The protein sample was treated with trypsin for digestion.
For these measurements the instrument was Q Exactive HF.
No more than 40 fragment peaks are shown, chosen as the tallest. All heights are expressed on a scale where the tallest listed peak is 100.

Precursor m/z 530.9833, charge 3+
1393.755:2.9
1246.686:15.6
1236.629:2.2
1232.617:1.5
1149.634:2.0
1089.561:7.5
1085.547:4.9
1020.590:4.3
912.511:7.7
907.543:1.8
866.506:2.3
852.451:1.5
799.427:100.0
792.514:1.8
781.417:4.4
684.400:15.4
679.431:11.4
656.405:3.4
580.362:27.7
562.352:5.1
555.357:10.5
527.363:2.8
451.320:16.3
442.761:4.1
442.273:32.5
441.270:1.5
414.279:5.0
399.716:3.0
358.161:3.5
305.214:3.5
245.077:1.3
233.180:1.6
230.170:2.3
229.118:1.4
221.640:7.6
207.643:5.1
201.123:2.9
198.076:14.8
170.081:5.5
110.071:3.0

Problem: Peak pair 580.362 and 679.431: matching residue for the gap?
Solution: Observed difference: 99.069. Matching residue: valine (V). Residue mass: 99.068.

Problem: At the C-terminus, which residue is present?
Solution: K, lysine.

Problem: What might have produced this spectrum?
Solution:
1. [TMTpro]-HLEDLVEK[TMTpro] (prob. 0.99)

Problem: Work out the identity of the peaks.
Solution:
imm. H 110.071
int. DL-CO 201.123
b1++ 221.640
int. DL 229.118
int. ED 245.077
tag ion 305.214
int. LED 358.161
a1 414.279
b1 442.273
y1 451.320
a2 527.363
b2 555.357
y2-H2O 562.352
y2 580.362
a3 656.405
y3 679.431
b3 684.400
b4-H2O 781.417
y4 792.514
b4 799.427
y5 907.543
b5 912.511

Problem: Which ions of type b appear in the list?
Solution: b1, b2, b3, b4 and b5.